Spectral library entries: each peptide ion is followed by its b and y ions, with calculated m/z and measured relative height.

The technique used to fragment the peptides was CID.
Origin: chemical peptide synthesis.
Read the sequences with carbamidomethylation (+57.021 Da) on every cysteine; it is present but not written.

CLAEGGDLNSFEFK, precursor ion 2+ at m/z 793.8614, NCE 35
274.122	19	b_2
294.181	11	y_2
345.159	44	b_3
423.224	9	y_3
442.729	1	y_7(2+)
474.202	24	b_4
531.223	5	b_5
557.264	1	y_10(2+)
570.292	13	y_4
588.245	3	b_6
657.324	31	y_5
703.272	12	b_7
713.846	3	y_13(2+)
771.367	29	y_6
816.356	8	b_8
884.451	23	y_7
930.399	8	b_9
999.478	17	y_8
1017.431	5	b_10
1056.500	30	y_9
1113.521	100	y_10
1164.499	6	b_11
1242.564	49	y_11
1293.542	11	b_12
1313.601	63	y_12
1440.610	5	b_13

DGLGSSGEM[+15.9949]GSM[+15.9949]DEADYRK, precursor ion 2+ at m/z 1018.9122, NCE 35
466.277	35	y_3
581.304	5	y_4
652.341	10	y_5
781.384	40	y_6
804.319	10	y_14(2+)
847.835	10	y_15(2+)
876.346	10	y_16(2+)
896.411	5	y_7
932.888	10	y_17(2+)
945.859	10	b_18(2+)
961.399	100	y_18(2+)
1187.500	10	y_10
1256.441	15	b_13
1334.535	10	y_11
1456.520	5	b_15
1571.547	20	b_16

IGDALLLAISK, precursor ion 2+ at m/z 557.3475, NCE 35
171.113	4	b_2
234.145	17	y_2
286.140	15	b_3
347.229	23	y_3
357.177	26	b_4
418.266	55	y_4
470.261	50	b_5
531.350	61	y_5
583.345	33	b_6
644.434	100	y_6
696.429	34	b_7
757.518	52	y_7
767.466	26	b_8
828.555	18	y_8
880.550	24	b_9
943.582	31	y_9
967.582	5	b_10
1000.604	27	y_10

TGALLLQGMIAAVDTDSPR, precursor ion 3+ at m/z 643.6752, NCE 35
230.114	13	b_3
272.172	24	y_2
288.143	16	y_5(2+)
343.198	16	b_4
345.656	11	y_6(2+)
359.204	34	y_3
395.190	11	y_7(2+)
430.709	16	y_8(2+)
456.282	37	b_5
466.228	21	y_9(2+)
474.231	37	y_4
522.770	29	y_10(2+)
569.366	53	b_6
575.278	55	y_5
588.290	21	y_11(2+)
616.801	82	y_12(2+)
680.830	13	y_13(2+)
690.305	100	y_6
697.424	21	b_7
737.372	18	y_14(2+)
754.446	18	b_8
789.374	45	y_7
793.914	18	y_15(2+)
850.456	26	y_16(2+)
860.411	92	y_8
885.486	32	b_9
885.975	16	y_17(2+)
914.485	8	y_18(2+)
931.448	16	y_9
998.570	21	b_10
1044.532	13	y_10
1069.607	16	b_11
1140.645	45	b_12
1239.713	5	b_13